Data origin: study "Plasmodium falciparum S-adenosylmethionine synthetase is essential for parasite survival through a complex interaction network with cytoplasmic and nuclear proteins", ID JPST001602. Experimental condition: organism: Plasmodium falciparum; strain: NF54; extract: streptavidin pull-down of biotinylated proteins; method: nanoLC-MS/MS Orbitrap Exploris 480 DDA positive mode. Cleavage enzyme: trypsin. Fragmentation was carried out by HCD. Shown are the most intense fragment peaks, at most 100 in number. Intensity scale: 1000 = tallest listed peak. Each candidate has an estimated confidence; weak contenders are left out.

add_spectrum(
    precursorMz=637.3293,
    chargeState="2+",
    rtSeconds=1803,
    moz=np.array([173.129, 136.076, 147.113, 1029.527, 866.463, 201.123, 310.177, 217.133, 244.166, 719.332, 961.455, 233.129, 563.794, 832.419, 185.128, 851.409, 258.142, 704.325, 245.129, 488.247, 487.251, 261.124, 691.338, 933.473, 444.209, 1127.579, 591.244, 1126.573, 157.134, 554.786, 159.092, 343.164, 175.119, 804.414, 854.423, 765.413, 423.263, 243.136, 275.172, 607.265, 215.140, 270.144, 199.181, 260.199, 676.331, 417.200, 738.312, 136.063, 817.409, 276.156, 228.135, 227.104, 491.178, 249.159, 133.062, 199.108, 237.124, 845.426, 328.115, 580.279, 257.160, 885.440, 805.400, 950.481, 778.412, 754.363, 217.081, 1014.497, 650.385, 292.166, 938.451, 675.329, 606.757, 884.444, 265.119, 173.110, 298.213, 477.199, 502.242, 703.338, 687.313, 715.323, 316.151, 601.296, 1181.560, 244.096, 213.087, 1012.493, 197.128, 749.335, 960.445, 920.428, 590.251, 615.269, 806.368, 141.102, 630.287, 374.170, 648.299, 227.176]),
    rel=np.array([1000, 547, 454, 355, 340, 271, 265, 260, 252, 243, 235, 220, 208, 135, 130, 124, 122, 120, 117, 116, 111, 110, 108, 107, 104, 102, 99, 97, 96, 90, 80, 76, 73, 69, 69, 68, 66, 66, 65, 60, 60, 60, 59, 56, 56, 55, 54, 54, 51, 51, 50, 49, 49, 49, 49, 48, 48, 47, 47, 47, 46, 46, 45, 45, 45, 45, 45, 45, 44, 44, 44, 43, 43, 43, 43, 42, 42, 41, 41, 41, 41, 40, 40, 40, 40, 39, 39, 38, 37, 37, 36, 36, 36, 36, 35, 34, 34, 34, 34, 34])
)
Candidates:
* FPYTDNIIYK (99%)
Molecular formula: C62H88N12O17 | Share of listed intensity explained: 36% | Order not shown by the fragments: none
Fragment annotation: 136.08 is Imm-Y | 147.11 is y1 | 217.13 is a2 | 245.13 is b2 | 292.17 is y2-H2O | 310.18 is y2 | 343.16 is internal-DNI | 423.26 is y3 | 444.21 is internal-TDNI | 477.20 is internal-PYTD | 554.79 is y9-H2O++ | 563.79 is y9++ | 591.24 is internal-PYTDN | 650.39 is y5 | 704.33 is internal-PYTDNI | 738.31 is b6 | 765.41 is y6 | 866.46 is y7 | 1012.49 is y8-NH3 | 1029.53 is y8 | 1126.57 is y9 | 1127.58 is y9 isotope